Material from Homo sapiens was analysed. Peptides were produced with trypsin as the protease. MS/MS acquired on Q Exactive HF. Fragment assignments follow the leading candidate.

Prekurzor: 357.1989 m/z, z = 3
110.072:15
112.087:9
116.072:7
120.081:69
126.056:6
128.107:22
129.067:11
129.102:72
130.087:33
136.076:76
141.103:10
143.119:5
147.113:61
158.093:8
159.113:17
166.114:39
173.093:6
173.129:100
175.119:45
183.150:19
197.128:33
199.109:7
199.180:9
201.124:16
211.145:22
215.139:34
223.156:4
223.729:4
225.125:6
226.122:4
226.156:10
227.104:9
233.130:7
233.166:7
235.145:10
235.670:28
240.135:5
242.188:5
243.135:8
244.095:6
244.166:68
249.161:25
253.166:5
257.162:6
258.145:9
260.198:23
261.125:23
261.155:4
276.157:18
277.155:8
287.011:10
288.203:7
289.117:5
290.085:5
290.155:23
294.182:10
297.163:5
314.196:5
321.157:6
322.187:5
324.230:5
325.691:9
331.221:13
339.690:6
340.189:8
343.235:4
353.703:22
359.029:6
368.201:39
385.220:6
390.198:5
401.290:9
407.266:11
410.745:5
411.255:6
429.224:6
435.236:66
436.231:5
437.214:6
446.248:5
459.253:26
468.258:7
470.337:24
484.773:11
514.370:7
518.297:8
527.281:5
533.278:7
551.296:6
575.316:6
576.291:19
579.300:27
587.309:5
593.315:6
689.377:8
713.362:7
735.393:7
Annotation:
- a2, 173.129
- immonium Y, 136.076
- immonium F, 120.081
- y6^2, 435.236
- y1, 175.119
- y2^2, 166.114
- y5^2, 353.703
- y4-NH3, 576.291
- b2, 201.124
- y2, 331.221
- y7^2, 484.773
- immonium R-NH3, 112.087
- y1-NH3, 158.093
- y5-NH3, 689.377
- y3-NH3, 429.224
- y4, 593.315
- y3, 446.248
- y4^2, 297.163
- y2-NH3, 314.196
Peptide: TVYLFDRR (confidence 0.99)
Molecular formula: C49H76N14O13
Precursor mass error: +3.0 ppm
Explained intensity: 34%
Bonds covered: 7 of 7
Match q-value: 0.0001
From protein: Structural maintenance of chromosomes flexible hinge domain-containing protein 1 (SMCHD1, A6NHR9)
Location: 27-34
Neutral mass: 1068.575 Da